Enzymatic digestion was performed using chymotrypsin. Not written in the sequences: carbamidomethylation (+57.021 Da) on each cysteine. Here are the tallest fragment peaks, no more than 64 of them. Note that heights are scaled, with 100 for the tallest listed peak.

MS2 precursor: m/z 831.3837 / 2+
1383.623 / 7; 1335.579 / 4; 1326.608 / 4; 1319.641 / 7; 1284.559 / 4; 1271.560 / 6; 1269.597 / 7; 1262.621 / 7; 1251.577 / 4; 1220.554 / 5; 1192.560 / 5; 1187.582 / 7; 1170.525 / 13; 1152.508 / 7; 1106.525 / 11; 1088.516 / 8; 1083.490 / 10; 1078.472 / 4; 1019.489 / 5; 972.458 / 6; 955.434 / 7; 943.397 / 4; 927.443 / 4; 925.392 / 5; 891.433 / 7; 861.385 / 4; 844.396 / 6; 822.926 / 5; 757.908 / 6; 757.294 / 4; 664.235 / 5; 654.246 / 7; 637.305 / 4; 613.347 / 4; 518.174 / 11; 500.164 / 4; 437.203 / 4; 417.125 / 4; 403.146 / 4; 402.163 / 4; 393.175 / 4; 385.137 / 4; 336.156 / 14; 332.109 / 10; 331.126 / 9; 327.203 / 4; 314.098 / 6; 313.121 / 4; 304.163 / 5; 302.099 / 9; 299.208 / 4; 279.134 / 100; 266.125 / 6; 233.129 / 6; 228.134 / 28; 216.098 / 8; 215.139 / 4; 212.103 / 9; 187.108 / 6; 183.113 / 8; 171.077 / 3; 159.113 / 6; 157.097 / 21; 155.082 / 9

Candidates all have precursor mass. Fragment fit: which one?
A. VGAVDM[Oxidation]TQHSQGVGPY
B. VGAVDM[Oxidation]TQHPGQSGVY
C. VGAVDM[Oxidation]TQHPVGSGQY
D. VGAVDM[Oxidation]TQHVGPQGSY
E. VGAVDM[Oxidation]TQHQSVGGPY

It's E: VGAVDM[Oxidation]TQHQSVGGPY. Matching the b and y ions to the spectrum gives 13 for A, 8 for B, 8 for C, 8 for D and 16 for E.

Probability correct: 0.99
Explained peaks:
155.082: int GP
157.097: b2
159.113: int SV-CO
187.108: int SV
212.103: int GGP
216.098: int QS
228.134: b3
266.125: int QH
279.134: y2
299.208: a4
327.203: b4
336.156: y3
393.175: y4
844.396: y8
891.433: b9-CH4SO
955.434: b9
972.458: y9
1019.489: b10-CH4SO
1083.490: b10
1106.525: b11-CH4SO
1152.508: b11-H2O
1170.525: b11
1220.554: y11
1251.577: b12-H2O
1262.621: b13-CH4SO
1269.597: b12
1271.560: y12-CH4SO
1319.641: b14-CH4SO
1326.608: b13
1335.579: y12
1383.623: b14